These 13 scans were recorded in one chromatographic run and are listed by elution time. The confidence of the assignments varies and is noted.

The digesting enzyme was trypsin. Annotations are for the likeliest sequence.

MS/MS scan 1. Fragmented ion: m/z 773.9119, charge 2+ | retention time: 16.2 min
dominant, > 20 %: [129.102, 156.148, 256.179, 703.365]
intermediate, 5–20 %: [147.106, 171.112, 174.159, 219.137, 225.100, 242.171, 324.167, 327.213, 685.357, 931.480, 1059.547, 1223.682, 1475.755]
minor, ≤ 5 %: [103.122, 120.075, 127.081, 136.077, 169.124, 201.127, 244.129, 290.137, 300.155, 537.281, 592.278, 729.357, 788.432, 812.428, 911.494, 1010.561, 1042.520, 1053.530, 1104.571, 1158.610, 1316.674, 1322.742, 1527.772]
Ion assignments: [(812.428, "y(8)"), (911.494, "y(9)"), (1010.561, "y(10)"), (1223.682, "y(12)"), (1322.742, "y(13)"), (225.100, "b(2)"), (324.167, "b(3)"), (537.281, "b(5)"), (129.102, "y(1)-H2O")]
Candidate peptides:
1. SHVNVVVIGHVDSGK 0.65

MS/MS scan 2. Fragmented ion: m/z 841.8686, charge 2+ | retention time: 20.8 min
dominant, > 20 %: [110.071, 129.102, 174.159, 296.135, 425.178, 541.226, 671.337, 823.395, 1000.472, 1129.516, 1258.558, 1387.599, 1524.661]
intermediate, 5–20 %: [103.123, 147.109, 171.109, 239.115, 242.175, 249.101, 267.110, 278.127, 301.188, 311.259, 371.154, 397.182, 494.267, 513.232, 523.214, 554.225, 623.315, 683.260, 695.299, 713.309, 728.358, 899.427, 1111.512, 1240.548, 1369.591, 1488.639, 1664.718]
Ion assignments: [(494.267, "y(4)"), (623.315, "y(5)"), (899.427, "y(7)"), (1000.472, "y(8)"), (1129.516, "y(9)"), (1258.558, "y(10)"), (1387.599, "y(11)"), (1524.661, "y(12)"), (296.135, "b(3)"), (425.178, "b(4)"), (554.225, "b(5)"), (683.260, "b(6)"), (1111.512, "y(9)-H2O"), (1240.548, "y(10)-H2O"), (1369.591, "y(11)-H2O"), (278.127, "b(3)-H2O"), (397.182, "a(4)"), (239.115, "internal HE-CO"), (267.110, "internal HE"), (110.071, "Imm-H")]
Candidate peptides:
1. SAHEEETFEEFTAR 0.99
Formula: C72H103N19O28; Backbone bonds with an ion: 8 of 13

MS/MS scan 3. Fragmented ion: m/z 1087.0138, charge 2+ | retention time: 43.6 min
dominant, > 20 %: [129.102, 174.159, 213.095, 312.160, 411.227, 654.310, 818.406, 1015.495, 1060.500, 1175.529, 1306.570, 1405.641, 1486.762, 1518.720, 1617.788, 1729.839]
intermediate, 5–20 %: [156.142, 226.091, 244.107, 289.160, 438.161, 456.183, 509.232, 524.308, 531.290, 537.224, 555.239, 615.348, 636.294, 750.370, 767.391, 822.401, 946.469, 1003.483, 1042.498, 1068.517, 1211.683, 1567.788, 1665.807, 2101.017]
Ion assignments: [(289.160, "y(2)"), (531.290, "y(4)"), (818.406, "y(7)"), (946.469, "y(8)"), (1003.483, "y(9)"), (1060.500, "y(10)"), (1175.529, "y(11)"), (1306.570, "y(12)"), (1405.641, "y(13)"), (1518.720, "y(14)"), (1617.788, "y(15)"), (555.239, "b(5)"), (654.310, "b(6)"), (767.391, "b(7)"), (1042.498, "y(10)-H2O"), (438.161, "b(4)-H2O"), (537.224, "b(5)-H2O"), (636.294, "b(6)-H2O"), (750.370, "b(7)-NH3"), (411.227, "internal PDVV"), (524.308, "internal PDVVL")]
Candidate peptides:
1. ENPDVVLVMDGGQGTELENR isolated at M+1 0.99
Formula: C89H146N26O35S; Backbone bonds with an ion: 11 of 19

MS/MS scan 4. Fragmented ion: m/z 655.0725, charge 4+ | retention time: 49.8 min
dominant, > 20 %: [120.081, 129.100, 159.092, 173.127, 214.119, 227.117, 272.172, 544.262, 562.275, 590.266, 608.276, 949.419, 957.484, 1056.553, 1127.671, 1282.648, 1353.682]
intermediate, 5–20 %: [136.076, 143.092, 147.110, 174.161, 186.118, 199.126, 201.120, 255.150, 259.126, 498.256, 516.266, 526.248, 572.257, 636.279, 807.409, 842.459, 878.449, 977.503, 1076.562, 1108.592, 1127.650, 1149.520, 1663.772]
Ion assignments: [(147.110, "y(1)"), (842.459, "y(7)"), (957.484, "y(8)"), (1056.553, "y(9)"), (1282.648, "y(11)"), (1353.682, "y(12)"), (949.419, "b(9)"), (526.248, "y(4)-NH3")]
Candidate peptides:
1. SMKPM(+15.99)SVDGVNVAPEVDSVLQHMK isolated at M+3 0.45
2. SM(+15.99)KPMSVDGVNVAPEVDSVLQHMK isolated at M+3 0.25
3. SMKPM(+15.99)SVDGVN(+0.98)VAPEVDSVLQHMK isolated at M+2 0.10
4. SMKP(+15.99)MSVDGVNVAPEVDSVLQHMK isolated at M+3 0.10

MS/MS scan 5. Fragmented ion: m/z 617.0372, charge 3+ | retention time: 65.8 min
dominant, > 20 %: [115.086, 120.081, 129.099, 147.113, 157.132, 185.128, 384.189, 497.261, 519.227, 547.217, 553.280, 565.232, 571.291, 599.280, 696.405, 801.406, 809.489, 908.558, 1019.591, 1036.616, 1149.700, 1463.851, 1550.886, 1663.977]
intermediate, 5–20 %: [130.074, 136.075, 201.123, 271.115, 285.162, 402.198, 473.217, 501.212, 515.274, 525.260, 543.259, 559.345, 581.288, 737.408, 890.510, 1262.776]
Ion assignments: [(147.113, "y(1)"), (559.345, "y(5)"), (696.405, "y(6)"), (809.489, "y(7)"), (908.558, "y(8)"), (1036.616, "y(9)"), (1149.700, "y(10)"), (1262.776, "y(11)"), (1463.851, "y(14)"), (1550.886, "y(15)"), (1663.977, "y(16)"), (185.128, "b(2)"), (1019.591, "y(9)-NH3"), (157.132, "a(2)"), (201.123, "internal IS")]
Candidate peptides:
1. IAISGGSLIQVLHEGLLK isolated at M+1 0.99
Formula: C84H146N22O24; Backbone bonds with an ion: 11 of 17

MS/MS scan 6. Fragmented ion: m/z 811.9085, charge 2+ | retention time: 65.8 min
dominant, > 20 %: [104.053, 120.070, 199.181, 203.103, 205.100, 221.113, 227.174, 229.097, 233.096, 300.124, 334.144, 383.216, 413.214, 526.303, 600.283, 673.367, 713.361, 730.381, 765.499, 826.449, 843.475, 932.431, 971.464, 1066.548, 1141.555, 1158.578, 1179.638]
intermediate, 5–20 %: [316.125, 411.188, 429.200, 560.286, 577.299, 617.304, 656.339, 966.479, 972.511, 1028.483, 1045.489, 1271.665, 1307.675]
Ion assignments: [(221.113, "y(2)"), (227.174, "b(2)"), (526.303, "b(5)"), (673.367, "b(6)"), (730.381, "b(7)"), (843.475, "b(8)"), (972.511, "b(9)"), (1158.578, "b(11)"), (1271.665, "b(12)"), (203.103, "y(2)-H2O"), (334.144, "y(3)-H2O"), (932.431, "y(9)-H2O"), (656.339, "b(6)-NH3"), (713.361, "b(7)-NH3"), (826.449, "b(8)-NH3"), (1141.555, "b(11)-NH3"), (199.181, "a(2)"), (205.100, "internal MT-CO"), (233.096, "internal MT"), (413.214, "internal INNA"), (429.200, "internal GIEE"), (104.053, "Imm-M")]
Candidate peptides:
1. IINNAFGIEEGLMTT 0.99
Formula: C71H115N17O24S; Backbone bonds with an ion: 9 of 14

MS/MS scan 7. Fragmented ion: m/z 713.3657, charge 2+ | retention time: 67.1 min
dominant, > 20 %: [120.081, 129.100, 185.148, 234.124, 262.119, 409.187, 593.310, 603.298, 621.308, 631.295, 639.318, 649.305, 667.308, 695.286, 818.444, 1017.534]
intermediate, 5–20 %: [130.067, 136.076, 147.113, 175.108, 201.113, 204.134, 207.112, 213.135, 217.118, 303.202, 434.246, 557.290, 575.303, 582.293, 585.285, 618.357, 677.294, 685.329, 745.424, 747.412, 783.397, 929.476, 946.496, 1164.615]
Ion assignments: [(147.113, "y(1)"), (204.134, "y(2)"), (303.202, "y(3)"), (434.246, "y(4)"), (618.357, "y(6)"), (747.412, "y(7)"), (818.444, "y(8)"), (946.496, "y(9)"), (1017.534, "y(10)"), (1164.615, "y(11)"), (262.119, "b(2)"), (409.187, "b(3)"), (929.476, "y(9)-NH3"), (234.124, "a(2)"), (120.081, "Imm-F")]
Candidate peptides:
1. NFFAQAEALMVGK 0.99
Formula: C65H100N16O18S; Backbone bonds with an ion: 10 of 12

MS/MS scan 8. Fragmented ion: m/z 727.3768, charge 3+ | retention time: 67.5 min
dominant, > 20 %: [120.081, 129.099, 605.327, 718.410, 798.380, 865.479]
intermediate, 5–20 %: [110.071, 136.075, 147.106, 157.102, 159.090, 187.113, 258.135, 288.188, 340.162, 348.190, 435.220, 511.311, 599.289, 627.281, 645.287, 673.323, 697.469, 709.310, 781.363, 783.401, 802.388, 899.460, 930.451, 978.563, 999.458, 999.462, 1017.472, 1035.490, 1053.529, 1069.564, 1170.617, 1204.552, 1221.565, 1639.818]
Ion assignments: [(348.190, "y(4)"), (435.220, "y(5)"), (605.327, "y(7)"), (718.410, "y(8)"), (865.479, "y(9)"), (978.563, "y(10)"), (798.380, "b(8)"), (1035.490, "b(11)-H2O"), (340.162, "internal PNQ"), (120.081, "Imm-F")]
Candidate peptides:
1. SGLSNPNQPASFLFLGLSGSGK isolated at M+2 0.90
Formula: C97H152N26O31; Backbone bonds with an ion: 7 of 21

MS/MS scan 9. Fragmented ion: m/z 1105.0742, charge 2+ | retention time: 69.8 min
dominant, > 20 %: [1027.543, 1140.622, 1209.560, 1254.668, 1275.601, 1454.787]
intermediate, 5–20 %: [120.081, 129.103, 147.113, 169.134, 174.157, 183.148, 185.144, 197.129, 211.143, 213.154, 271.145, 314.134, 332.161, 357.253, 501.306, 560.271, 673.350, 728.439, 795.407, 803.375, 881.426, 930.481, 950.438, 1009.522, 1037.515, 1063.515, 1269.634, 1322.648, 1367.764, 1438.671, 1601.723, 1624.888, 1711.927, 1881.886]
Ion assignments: [(147.113, "y(1)"), (357.253, "y(3)"), (501.306, "y(5)"), (728.439, "y(7)"), (930.481, "y(9)"), (1027.543, "y(10)"), (1140.622, "y(11)"), (1254.668, "y(12)"), (1367.764, "y(13)"), (1454.787, "y(14)"), (1624.888, "y(16)"), (1711.927, "y(17)"), (129.103, "y(1)-H2O"), (1009.522, "y(10)-H2O"), (332.161, "b(3)-H2O"), (183.148, "internal LP-CO"), (211.143, "internal LP"), (120.081, "Imm-F")]
Candidate peptides:
1. YSVFSGLSLNLPSDNIGSPIK isolated at M+1 0.90
Formula: C100H158N24O32; Backbone bonds with an ion: 12 of 20

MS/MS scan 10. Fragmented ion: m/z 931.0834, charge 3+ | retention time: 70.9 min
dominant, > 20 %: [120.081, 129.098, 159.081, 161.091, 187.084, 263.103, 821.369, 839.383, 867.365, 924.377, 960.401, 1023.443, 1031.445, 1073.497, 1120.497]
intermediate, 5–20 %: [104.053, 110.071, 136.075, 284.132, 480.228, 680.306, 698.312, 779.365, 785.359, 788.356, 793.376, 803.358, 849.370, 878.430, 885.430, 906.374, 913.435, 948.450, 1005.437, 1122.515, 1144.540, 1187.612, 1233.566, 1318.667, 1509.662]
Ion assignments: [(161.091, "y(2)"), (948.450, "y(9)"), (1120.497, "y(11)"), (1233.566, "y(12)"), (924.377, "b(9)"), (1023.443, "b(10)"), (1122.515, "b(11)"), (906.374, "b(9)-H2O"), (1005.437, "b(10)-H2O"), (104.053, "Imm-M"), (110.071, "Imm-H"), (120.081, "Imm-F"), (136.075, "Imm-Y")]
Candidate peptides:
1. GVMGYTEDAVVSSDFLGDTHSSIFDAA 0.90
Formula: C121H179N29O45S; Backbone bonds with an ion: 7 of 26

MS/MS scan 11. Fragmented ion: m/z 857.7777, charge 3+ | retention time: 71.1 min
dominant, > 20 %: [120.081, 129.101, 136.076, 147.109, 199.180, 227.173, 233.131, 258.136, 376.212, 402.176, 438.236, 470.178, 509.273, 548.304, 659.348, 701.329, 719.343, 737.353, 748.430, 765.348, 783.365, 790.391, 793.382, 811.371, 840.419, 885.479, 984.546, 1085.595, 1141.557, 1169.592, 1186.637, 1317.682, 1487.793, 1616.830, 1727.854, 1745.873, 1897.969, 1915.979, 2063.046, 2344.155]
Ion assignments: [(548.304, "y(5)"), (885.479, "y(8)"), (984.546, "y(9)"), (1085.595, "y(10)"), (1186.637, "y(11)"), (1317.682, "y(12)"), (659.348, "y(12) 2+"), (1487.793, "y(14)"), (1616.830, "y(15)"), (1745.873, "y(16)"), (1915.979, "y(18)"), (2063.046, "y(19)"), (227.173, "b(2)"), (438.236, "b(4)"), (509.273, "b(5)"), (1141.557, "b(11)"), (129.101, "y(1)-H2O"), (1727.854, "y(16)-H2O"), (1897.969, "y(18)-H2O"), (199.180, "a(2)"), (120.081, "Imm-F")]
Candidate peptides:
1. IIN(-17.03)NAFGIEEGLMTTVHSITATQK 0.35
2. IINN(-17.03)AFGIEEGLMTTVHSITATQK 0.35
Localization is not certain.

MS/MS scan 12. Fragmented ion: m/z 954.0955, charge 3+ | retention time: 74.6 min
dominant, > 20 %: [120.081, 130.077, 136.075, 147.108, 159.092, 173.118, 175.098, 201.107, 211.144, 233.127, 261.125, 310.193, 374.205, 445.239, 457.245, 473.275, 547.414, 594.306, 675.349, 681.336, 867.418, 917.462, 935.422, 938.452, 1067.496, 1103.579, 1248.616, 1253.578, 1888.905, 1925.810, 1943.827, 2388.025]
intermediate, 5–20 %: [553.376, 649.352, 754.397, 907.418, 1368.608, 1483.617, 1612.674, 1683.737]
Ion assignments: [(457.245, "y(3)"), (594.306, "y(4)"), (681.336, "y(5)"), (867.418, "y(6)"), (938.452, "y(7)"), (1067.496, "y(8)"), (1253.578, "y(9)"), (1368.608, "y(10)"), (1483.617, "y(11)"), (1612.674, "y(12)"), (1943.827, "y(15)"), (2388.025, "y(19)"), (261.125, "b(2)"), (374.205, "b(3)"), (473.275, "b(4)"), (917.462, "b(8)"), (1248.616, "b(11)"), (1925.810, "y(15)-H2O"), (233.127, "a(2)"), (211.144, "internal PI"), (120.081, "Imm-F"), (136.075, "Imm-Y"), (159.092, "Imm-W")]
Candidate peptides:
1. YPIVSIEDP(+15.99)FAEDDWEAWSHFYK 0.70

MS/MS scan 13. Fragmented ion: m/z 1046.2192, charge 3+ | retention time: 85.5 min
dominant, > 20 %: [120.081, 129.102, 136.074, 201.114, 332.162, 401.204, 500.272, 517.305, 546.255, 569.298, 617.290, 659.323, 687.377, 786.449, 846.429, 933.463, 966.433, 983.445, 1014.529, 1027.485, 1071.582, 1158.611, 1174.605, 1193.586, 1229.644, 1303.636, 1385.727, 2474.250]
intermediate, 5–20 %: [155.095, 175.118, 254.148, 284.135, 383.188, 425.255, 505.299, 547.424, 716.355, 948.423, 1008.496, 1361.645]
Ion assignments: [(175.118, "y(1)"), (687.377, "y(7)"), (786.449, "y(8)"), (1071.582, "y(11)"), (1158.611, "y(12)"), (1229.644, "y(13)"), (1385.727, "y(15)"), (983.445, "b(8)"), (1193.586, "b(10)"), (425.255, "y(4)-NH3"), (966.433, "b(8)-NH3"), (332.162, "internal PAY"), (120.081, "Imm-F"), (136.074, "Imm-Y")]
Candidate peptides:
1. TYTFEQNVPIPAYLIGVASGDLVSASIGPR isolated at M+1 0.90
Formula: C143H223N35O44; Backbone bonds with an ion: 9 of 29